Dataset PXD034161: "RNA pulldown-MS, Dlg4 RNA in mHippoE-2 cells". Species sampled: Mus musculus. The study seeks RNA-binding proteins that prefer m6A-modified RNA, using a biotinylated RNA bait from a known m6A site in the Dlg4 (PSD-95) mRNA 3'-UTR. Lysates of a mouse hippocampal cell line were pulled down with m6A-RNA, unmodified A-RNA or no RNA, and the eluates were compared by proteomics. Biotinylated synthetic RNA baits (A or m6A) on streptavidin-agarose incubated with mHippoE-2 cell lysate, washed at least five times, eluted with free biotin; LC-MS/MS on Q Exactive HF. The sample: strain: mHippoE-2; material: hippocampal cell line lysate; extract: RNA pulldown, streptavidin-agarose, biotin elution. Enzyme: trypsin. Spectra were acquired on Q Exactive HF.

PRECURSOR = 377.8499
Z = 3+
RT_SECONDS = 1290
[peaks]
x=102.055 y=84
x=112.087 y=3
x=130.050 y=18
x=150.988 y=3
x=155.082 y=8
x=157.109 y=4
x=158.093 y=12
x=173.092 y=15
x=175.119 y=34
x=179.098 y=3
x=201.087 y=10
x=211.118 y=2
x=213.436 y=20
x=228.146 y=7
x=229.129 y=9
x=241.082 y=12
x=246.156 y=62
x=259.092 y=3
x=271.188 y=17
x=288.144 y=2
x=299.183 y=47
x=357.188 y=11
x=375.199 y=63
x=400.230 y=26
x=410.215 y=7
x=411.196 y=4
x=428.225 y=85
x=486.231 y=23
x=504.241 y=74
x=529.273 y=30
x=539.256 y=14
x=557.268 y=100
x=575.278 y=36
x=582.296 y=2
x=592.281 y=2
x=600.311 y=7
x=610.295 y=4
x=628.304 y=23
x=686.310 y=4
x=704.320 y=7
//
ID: RAAEEAEEAR - 99%
Formula: C44H74N16O19
Precursor mass error: -3.3 ppm
Matched intensity: 94%
Backbone bonds with an ion: 8 of 9
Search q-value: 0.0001
Precursor neutral mass: 1130.528 Da
Order not shown by the fragments: R1-A2
Assigned peaks:
102.055,immonium E
112.087,immonium R-NH3
157.109,y1-H2O
158.093,y1-NH3
173.092,internal AE-CO
175.119,y1
179.098,y3-H2O²⁺
201.087,internal AE
211.118,b2-NH3
228.146,b2
229.129,y2-NH3
241.082,internal EE-H2O
246.156,y2
259.092,internal EE
271.188,a3
288.144,y5²⁺
299.183,b3
357.188,y3-H2O
375.199,y3
400.230,a4
410.215,b4-H2O
411.196,b4-NH3
428.225,b4
486.231,y4-H2O
504.241,y4
529.273,a5
539.256,b5-H2O
557.268,b5
575.278,y5
600.311,a6
610.295,b6-H2O
628.304,b6
686.310,y6-H2O
704.320,y6